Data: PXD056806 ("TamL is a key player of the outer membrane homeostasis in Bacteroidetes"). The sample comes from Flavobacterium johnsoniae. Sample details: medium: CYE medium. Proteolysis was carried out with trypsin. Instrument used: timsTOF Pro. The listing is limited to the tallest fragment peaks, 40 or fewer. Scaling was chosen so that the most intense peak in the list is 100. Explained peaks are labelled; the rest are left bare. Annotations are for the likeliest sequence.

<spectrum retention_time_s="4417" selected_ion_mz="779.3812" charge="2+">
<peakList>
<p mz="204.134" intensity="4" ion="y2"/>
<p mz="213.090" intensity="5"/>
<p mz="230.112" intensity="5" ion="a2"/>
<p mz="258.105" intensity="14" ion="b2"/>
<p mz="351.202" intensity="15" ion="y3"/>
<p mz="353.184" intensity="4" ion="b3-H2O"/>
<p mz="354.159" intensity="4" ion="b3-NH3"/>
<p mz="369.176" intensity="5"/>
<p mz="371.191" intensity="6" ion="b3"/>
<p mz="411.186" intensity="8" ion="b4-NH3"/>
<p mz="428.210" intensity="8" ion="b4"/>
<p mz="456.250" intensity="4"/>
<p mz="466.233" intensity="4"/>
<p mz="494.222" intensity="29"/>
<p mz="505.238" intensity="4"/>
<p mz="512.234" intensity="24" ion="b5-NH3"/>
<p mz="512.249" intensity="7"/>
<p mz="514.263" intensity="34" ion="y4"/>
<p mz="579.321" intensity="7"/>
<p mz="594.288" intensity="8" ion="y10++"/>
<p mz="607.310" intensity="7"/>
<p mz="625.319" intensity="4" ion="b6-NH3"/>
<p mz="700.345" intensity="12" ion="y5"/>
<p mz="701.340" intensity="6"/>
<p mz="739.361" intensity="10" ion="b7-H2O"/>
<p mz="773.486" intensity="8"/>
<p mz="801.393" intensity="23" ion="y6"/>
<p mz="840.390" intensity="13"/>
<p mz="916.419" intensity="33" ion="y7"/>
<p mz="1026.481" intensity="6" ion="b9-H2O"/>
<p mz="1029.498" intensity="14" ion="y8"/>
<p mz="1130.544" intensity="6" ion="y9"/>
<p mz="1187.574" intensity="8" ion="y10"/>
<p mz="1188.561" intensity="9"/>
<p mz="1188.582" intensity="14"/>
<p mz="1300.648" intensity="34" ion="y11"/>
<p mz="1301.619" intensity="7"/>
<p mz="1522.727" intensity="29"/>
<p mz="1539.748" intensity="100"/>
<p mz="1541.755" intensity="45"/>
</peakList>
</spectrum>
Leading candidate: QELGTLDTWYFGK, 0.99
Chemical formula: C73H104N16O22
Theoretical neutral mass: 1556.7511 Da
Share of listed intensity explained: 48%
Cleavages seen: 10 of 12
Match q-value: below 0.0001
Protein match: Starch-binding associating with outer membrane (SAMN05444388_103165, A0A1M5KPU8)
Position in protein: 377-389
Organism: Flavobacterium johnsoniae
Precursor neutral mass: 1556.748 Da
Order not fixed by the main ion series: Q1-E2, G12-K13